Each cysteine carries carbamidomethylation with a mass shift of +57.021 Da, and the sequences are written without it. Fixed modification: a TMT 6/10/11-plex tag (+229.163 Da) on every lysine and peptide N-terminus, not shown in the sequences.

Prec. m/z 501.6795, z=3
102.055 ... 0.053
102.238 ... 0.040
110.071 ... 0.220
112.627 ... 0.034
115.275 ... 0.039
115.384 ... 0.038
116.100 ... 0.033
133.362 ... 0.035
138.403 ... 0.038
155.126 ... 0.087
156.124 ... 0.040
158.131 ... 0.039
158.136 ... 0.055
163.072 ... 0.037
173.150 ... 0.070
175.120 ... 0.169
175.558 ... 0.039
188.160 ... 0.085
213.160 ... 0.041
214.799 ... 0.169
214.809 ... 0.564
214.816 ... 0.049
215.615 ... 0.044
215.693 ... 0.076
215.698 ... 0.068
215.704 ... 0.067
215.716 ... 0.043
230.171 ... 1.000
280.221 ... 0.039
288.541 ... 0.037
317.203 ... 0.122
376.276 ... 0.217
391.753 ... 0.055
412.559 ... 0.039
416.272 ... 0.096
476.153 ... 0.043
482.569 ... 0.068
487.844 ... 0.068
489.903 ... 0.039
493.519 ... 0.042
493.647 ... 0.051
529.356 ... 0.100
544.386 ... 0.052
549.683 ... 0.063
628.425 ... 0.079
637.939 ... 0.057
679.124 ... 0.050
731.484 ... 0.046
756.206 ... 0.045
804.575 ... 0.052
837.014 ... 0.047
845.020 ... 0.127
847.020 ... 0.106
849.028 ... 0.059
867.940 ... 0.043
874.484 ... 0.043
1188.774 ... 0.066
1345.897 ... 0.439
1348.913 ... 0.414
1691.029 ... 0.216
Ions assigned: 230.171: tag ion, 317.203: b1, 376.276: y1, 416.272: b2, 487.844: y5²⁺, 529.356: b3, 544.386: y6²⁺, 628.425: b4, 804.575: y3
Interpretation: SVIVAAKK, highly likely, 90%
PTMs: only the fixed ones; Calculated monoisotopic mass: 1502.0164 Da; Mass error: +0.2 ppm; Intensity explained: 28%; Cleavages seen: 6 of 7; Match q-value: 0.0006; From protein: Lipopolysaccharide-responsive and beige-like anchor protein (LRBA, P50851); Stretches of unproven order: A6-K7

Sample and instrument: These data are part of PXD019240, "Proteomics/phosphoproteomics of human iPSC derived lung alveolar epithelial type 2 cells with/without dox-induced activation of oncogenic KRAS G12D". Sample from Homo sapiens. Experimental condition: strain: iPSC line with NKX2-1 GFP and SFTPC tdTomato reporters; material: iPSC-derived alveolar epithelial type 2 cells; genotype: doxycycline-inducible KRAS G12D in AAVS1; extract: whole proteome; tmt mix: doxycycline vs vehicle. The digestion used trypsin. Instrument | Q Exactive HF-X. The software merged each recognised isotope cluster into one peak at charge 1.